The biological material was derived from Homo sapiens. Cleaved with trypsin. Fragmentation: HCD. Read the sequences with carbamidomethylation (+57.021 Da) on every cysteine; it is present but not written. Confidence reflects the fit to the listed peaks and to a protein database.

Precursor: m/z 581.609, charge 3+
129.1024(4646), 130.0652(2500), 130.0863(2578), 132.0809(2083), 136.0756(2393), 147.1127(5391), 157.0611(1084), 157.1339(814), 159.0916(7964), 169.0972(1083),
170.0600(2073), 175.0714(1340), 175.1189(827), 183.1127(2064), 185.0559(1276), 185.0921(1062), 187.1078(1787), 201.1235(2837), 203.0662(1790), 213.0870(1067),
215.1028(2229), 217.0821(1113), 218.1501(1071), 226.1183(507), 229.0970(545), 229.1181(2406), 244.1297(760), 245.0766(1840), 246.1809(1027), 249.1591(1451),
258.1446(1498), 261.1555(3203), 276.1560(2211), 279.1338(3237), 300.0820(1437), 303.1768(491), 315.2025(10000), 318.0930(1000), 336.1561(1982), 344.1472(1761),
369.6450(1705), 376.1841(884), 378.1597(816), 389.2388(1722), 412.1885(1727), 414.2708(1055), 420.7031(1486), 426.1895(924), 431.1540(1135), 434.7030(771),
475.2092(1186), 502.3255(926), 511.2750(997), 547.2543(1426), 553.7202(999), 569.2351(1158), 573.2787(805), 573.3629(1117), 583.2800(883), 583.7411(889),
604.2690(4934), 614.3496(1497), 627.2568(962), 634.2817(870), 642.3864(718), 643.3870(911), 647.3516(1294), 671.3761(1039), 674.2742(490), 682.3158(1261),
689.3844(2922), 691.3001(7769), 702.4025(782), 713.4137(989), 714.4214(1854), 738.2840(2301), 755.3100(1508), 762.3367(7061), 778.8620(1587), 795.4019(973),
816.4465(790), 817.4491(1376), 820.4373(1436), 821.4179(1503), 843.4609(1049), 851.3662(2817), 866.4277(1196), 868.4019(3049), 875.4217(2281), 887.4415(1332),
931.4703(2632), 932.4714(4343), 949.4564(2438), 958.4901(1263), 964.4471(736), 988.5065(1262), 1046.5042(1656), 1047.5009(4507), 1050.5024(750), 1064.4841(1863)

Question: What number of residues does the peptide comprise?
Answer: It has 16 residues.

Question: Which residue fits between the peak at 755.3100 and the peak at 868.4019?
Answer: Difference 113.0919, in line with leucine or isoleucine (L/I) (residue mass 113.0841).

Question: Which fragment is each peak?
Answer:
147.1127  y1 +K
261.1555  y2 +N
376.1841  y3 +D
547.2543  y5 +GN
604.2690  y6 +G
691.3001  y7 +S
762.3367  y8 +A
875.4217  y9 +L
988.5065  y10 +L
778.8620  y15^2+
627.2568  b5
755.3100  b6 +Q
378.1597  b6^2+
868.4019  b7 +L
434.7030  b7^2+
129.1024  y1-18
130.0863  y1-17
244.1297  y2-17
674.2742  y7-17
738.2840  b6-17
369.6450  b6-17^2+
851.3662  b7-17
426.1895  b7-17^2+
964.4471  b8-17
159.0916  Imm-W

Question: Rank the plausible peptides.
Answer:
1. WSTDHQLLASGGNDNK - almost certain

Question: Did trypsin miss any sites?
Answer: Zero missed sites.